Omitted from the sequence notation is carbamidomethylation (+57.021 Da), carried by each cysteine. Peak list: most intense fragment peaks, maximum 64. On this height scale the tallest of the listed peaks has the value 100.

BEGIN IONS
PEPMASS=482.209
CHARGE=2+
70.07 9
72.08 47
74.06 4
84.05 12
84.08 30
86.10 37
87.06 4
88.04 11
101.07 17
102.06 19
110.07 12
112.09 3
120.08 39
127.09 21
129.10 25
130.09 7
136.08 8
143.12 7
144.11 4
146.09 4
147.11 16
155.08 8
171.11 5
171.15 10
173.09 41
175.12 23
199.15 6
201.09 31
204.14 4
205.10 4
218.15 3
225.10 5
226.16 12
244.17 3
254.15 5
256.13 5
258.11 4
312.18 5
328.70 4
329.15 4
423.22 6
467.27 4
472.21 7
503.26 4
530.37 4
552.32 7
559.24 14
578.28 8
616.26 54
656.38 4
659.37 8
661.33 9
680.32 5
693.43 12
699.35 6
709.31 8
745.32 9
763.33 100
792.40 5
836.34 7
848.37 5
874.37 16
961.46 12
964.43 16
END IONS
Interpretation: AEFGSCHR [confident]
Formula: C39H58N14O13S | Calculated monoisotopic mass: 962.4028 Da | Intensity explained: 46% | Bonds covered: 6 of 7 | Specificity: one end was not made by the enzyme | Order not shown by the fragments: A1-E2
Peak labels: 84.05 = imm E-H2O, 102.06 = imm E, 110.07 = imm H, 112.09 = imm R-NH3, 120.08 = imm F, 173.09 = a2, 175.12 = y1, 201.09 = b2, 205.10 = int FG, 312.18 = y2, 472.21 = y3, 559.24 = y4, 616.26 = y5, 745.32 = y6-H2O, 763.33 = y6, 874.37 = y7-H2O

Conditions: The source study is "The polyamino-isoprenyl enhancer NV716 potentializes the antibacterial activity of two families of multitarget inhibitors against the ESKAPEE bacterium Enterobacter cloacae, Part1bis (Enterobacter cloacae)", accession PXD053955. Source organism: Enterobacter cloacae. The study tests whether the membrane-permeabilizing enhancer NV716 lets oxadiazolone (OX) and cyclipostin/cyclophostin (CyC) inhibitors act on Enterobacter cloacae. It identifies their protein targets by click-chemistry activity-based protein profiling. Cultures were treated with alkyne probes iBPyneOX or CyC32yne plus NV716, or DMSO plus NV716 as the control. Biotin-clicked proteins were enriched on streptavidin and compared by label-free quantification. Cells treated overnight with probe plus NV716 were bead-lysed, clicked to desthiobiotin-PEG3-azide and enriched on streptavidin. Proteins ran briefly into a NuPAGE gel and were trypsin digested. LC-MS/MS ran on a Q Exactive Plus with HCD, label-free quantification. Sample details: strain: ATCC 23355; material: cell lysate; extract: streptavidin enrichment of click-labelled proteins. Digestion was done with trypsin. MS used: Q Exactive Plus. Fragment m/z values are singly charged equivalents where a charge could be assigned, and as recorded otherwise.